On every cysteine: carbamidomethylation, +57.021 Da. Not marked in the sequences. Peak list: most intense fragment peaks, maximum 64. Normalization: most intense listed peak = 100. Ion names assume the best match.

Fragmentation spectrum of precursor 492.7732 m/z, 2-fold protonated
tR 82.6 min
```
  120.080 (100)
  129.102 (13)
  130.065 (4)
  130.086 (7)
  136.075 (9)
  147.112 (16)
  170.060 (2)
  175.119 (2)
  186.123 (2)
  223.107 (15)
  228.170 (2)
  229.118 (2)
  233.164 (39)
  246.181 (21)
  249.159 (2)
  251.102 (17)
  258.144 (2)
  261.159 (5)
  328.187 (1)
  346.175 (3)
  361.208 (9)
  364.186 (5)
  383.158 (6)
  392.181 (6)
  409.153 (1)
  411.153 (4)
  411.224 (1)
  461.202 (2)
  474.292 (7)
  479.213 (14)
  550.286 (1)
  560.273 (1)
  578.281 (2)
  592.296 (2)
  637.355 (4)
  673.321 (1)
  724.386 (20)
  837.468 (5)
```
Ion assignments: 120.080 F immonium, 233.164 a2, 246.181 y2, 724.386 y6, 251.102 SY internal, 147.112 y1, 223.107 SY-CO internal, 479.213 SYLD internal, 129.102 y1-H2O, 361.208 y3, 136.075 Y immonium, 130.086 y1-NH3, 474.292 y4, 392.181 YLD internal, 364.186 LSY internal, 261.159 b2, 837.468 y7, 637.355 y5, 346.175 LSY-H2O internal, 229.118 LD internal, 228.170 y2-H2O, 328.187 LDV internal
Plausible peptides:
1. FLSYLDVK, 99%
Monoisotopic mass: 983.5328 Da | Share of listed intensity explained: 90% | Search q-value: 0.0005 | Protein's organism: Homo sapiens | Termini: one end was not made by the enzyme | Residues the ladder does not order: none

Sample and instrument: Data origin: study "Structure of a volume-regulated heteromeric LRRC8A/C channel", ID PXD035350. Organisms in this study: Homo sapiens and Mus musculus. Enzyme: trypsin. The spectra were recorded on Orbitrap Exploris 480.